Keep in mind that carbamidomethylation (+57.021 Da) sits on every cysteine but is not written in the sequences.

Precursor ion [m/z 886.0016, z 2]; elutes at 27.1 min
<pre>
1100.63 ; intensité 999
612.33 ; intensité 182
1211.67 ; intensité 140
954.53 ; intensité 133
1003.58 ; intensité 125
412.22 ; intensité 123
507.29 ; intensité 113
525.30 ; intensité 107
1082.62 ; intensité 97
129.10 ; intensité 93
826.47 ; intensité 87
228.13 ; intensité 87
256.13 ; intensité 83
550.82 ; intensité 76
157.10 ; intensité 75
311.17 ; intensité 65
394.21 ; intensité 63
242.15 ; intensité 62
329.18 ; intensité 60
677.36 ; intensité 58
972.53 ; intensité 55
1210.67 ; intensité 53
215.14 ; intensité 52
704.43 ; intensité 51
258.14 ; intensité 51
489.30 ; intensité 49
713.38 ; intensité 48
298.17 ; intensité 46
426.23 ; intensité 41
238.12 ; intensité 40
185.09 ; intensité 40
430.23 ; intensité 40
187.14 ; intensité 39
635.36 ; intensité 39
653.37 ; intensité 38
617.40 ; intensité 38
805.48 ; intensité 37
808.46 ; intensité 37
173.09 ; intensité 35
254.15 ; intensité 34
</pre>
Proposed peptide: GVATTLQPPTTSKTLQK
P(correct): 0.99
Formula: C77H135N21O26 | Precursor error: -0.0 ppm | Explained intensity: 75% | Cleavages seen: 10 of 16 | Measured neutral mass: 1769.989 Da
Marked peaks: 489.30 = y4, 617.40 = y5, 704.43 = y6, 805.48 = y7, 1003.58 = y9, 1100.63 = y10, 550.82 = y10(2+), 157.10 = b2, 228.13 = b3, 329.18 = b4, 430.23 = b5, 258.14 = y2-NH3, 1082.62 = y10-H2O, 1210.67 = y11-H2O, 1211.67 = y11-NH3, 311.17 = b4-H2O, 412.22 = b5-H2O, 525.30 = b6-H2O, 653.37 = b7-H2O, 129.10 = a2, 173.09 = int AT, 187.14 = int TL-CO, 215.14 = int TL, 242.15 = int LQ, 612.33 = int PPTTSK

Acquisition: Peptide fragmentation: HCD. The sample consists of synthetic peptides.